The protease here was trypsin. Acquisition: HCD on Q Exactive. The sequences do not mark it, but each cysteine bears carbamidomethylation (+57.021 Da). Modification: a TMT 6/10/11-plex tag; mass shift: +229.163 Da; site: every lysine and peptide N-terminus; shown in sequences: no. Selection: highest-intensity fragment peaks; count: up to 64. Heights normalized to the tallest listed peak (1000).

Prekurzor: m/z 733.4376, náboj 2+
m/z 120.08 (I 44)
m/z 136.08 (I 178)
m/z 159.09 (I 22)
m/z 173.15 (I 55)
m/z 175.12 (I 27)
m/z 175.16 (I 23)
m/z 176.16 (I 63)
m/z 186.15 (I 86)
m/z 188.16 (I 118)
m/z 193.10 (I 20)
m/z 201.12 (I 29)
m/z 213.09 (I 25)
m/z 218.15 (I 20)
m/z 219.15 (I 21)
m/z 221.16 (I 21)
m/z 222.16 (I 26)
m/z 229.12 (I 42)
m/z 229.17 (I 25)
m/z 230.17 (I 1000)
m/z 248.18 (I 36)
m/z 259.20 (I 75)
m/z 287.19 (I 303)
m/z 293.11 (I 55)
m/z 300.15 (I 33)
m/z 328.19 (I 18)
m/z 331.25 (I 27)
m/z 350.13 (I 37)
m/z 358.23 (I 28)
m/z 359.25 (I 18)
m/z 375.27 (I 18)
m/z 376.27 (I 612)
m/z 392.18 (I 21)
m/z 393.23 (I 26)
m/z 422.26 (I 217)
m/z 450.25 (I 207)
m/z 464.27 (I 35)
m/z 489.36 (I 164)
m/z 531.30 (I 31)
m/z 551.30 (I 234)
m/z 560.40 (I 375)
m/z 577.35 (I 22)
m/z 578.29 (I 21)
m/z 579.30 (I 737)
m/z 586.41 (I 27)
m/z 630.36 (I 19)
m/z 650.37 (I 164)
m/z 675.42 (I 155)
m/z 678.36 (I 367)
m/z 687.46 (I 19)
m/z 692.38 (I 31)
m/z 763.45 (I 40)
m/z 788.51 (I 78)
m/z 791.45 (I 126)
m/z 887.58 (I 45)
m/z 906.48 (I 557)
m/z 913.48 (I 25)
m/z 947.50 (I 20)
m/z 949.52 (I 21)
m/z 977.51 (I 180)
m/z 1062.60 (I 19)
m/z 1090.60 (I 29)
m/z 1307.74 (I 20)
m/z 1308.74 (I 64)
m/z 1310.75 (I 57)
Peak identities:
376.27: y1
489.36: y2
560.40: y3
675.42: y4
788.51: y5
887.58: y6
287.19: b1
450.25: b2
579.30: b3
678.36: b4
791.45: b5
906.48: b6
977.51: b7
1090.60: b8
359.25: y1-NH3
259.20: a1
422.26: a2
551.30: a3
650.37: a4
763.45: a5
949.52: a7
1062.60: a8
201.12: internal EV-CO
229.12: internal EV
293.11: internal YE
300.15: internal IDA
328.19: internal VID
392.18: internal YEV
136.08: imm(Y)
230.17: intact tag
Sequence: GYEVIDAIK (confident, 99%)
PTMs: only the fixed ones
Molecular formula: C62[13C]8H114N12[15N]2O19
Share of listed intensity explained: 84%
Backbone bonds with an ion: 8 of 8
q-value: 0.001
Observed mass: 1464.861 Da